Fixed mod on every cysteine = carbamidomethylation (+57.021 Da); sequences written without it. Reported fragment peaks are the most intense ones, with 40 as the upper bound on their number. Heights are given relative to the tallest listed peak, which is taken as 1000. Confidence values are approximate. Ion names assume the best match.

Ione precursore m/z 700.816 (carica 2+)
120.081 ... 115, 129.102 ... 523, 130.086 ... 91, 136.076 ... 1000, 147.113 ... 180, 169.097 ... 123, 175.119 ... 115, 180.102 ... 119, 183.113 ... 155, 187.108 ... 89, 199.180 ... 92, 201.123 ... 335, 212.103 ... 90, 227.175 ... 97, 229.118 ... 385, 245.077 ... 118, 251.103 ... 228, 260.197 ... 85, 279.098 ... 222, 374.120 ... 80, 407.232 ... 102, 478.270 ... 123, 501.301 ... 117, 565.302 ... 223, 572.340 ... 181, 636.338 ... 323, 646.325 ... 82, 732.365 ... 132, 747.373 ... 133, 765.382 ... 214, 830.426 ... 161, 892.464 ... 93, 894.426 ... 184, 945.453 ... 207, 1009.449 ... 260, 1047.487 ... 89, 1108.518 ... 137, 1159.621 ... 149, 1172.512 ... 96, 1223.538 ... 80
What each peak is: 129.102 = y1-H2O; 130.086 = y1-NH3; 136.076 = imm(Y); 147.113 = y1; 201.123 = a2; 229.118 = b2; 245.077 = internal DE; 251.103 = internal DY-CO; 260.197 = y2; 279.098 = internal DY; 374.120 = internal DEE; 407.232 = y3; 478.270 = y4; 501.301 = y5-CH4SO; 565.302 = y5; 572.340 = y6-CH4SO; 636.338 = y6; 747.373 = y7-H2O; 765.382 = y7; 830.426 = y8-CH4SO; 894.426 = y8; 945.453 = y9-CH4SO; 1009.449 = y9; 1108.518 = y10-CH4SO; 1172.512 = y10; 1223.538 = y11-CH4SO
Candidate peptides:
1) LDYDEEASAM(+15.99)LK, probability 99%
Elemental formula: C59H93N13O24S; Explained intensity: 79%; Cleavages seen: 10 of 11; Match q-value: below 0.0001; Source protein: Hsc70-interacting protein (st13, Q6NX98); Observed mass: 1399.617 Da; Stretches of unproven order: L1-D2

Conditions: The origin of the sample is Danio rerio. Conditions of this sample: material: whole brain homogenate. The protease used was trypsin. Instrument | Q Exactive.